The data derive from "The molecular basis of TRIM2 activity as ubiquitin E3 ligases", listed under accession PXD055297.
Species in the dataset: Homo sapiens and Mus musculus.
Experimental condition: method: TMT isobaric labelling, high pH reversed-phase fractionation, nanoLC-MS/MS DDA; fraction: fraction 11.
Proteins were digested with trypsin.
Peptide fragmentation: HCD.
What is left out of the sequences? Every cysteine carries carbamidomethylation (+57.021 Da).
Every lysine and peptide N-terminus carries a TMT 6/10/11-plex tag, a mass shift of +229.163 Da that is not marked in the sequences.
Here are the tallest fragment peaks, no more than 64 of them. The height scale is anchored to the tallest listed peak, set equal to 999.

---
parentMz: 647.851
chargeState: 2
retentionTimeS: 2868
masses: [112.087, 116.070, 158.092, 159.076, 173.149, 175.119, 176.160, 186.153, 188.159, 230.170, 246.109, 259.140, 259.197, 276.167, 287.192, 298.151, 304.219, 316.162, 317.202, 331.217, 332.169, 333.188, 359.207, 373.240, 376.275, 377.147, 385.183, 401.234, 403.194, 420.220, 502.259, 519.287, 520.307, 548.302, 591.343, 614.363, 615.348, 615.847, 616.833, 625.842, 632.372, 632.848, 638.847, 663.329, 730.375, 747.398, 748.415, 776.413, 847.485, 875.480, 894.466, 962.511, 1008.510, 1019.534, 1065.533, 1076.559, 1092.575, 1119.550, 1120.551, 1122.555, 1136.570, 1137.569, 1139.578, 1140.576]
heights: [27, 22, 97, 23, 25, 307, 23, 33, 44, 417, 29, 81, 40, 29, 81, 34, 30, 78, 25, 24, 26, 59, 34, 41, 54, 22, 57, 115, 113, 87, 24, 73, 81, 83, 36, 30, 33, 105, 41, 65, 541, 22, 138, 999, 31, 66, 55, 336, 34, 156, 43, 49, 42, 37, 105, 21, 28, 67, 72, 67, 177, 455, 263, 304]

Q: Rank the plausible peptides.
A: GNFDIVSGTR
Confidence in the match: almost certain

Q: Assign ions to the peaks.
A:
imm R-NH3: 112.087
y1-NH3: 158.092
int GT: 159.076
y1: 175.119
tag ion: 230.170
int SGT: 246.109
y2-NH3: 259.140
a1: 259.197
y2: 276.167
b1: 287.192
y3-NH3: 316.162
y3: 333.188
a2: 373.240
int NFD: 377.147
b2: 401.234
y4-NH3: 403.194
y4: 420.220
y5-NH3: 502.259
y5: 519.287
a3: 520.307
b3: 548.302
y6-H2O: 614.363
y6-NH3: 615.348
y6: 632.372
prec-H2O++: 638.847
b4: 663.329
y7-NH3: 730.375
y7: 747.398
a5: 748.415
b5: 776.413
a6: 847.485
b6: 875.480
y8: 894.466
b7: 962.511
y9: 1008.510
b8: 1019.534

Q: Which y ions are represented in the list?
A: y1, y2, y3, y4, y5, y6, y7, y8 and y9.

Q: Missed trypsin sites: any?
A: None present.

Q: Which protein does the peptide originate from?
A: Dolichol-phosphate mannosyltransferase subunit 1 (DPM1, O60762, Homo sapiens), residues 138 to 147; number of other genes with the same peptide: 1.